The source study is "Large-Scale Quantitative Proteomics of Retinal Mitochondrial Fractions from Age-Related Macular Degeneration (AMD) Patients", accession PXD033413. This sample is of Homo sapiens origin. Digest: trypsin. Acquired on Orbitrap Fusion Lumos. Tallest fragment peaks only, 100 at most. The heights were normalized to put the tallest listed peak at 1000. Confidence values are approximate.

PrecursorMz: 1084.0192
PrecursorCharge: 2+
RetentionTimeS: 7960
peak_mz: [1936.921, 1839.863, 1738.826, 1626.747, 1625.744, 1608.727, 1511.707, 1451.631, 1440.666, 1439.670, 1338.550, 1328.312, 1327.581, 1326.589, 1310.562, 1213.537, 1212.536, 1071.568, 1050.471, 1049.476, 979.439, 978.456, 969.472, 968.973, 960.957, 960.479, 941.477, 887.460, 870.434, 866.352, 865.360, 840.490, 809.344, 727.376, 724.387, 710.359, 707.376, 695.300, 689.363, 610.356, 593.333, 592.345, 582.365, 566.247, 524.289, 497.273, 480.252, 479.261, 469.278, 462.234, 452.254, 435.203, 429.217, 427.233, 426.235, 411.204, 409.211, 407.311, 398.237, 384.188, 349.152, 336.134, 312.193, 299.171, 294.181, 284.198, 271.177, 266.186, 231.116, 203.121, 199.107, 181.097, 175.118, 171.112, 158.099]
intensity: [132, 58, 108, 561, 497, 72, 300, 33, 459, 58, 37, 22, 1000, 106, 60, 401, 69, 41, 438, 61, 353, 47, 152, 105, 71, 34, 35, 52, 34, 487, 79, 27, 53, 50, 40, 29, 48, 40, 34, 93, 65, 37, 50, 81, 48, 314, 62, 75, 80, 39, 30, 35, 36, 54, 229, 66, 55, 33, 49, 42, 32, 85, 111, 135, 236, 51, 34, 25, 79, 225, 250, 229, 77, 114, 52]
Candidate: MVPTINAINYALGN(+0.98)EMVC(+57.02)R
Assignment confidence: 80%
Observed mass: 2166.024 Da
Assigned peaks:
internal LG: 171.112
y1: 175.118
internal PT-H2O: 181.097
internal PT: 199.107
a2: 203.121
b2: 231.116
internal PTI-H2O: 294.181
internal INA: 299.171
internal PTI: 312.193
internal NYA: 349.152
b4-H2O: 411.204
internal PTIN: 426.235
b4: 429.217
internal AINY: 462.234
internal PTINA: 497.273
b5-H2O: 524.289
internal PTINAI: 610.356
b7-NH3: 710.359
b7: 727.376
y7: 866.352
y17 2+: 968.973
y17 2+ 13C: 969.472
y8: 979.439
y9: 1050.471
y10: 1213.537
y11-NH3: 1310.562
y11: 1327.581
y12: 1440.666
y13: 1511.707
y14-NH3: 1608.727
y14: 1625.744
y14 13C: 1626.747
y15: 1738.826
y16: 1839.863
y17: 1936.921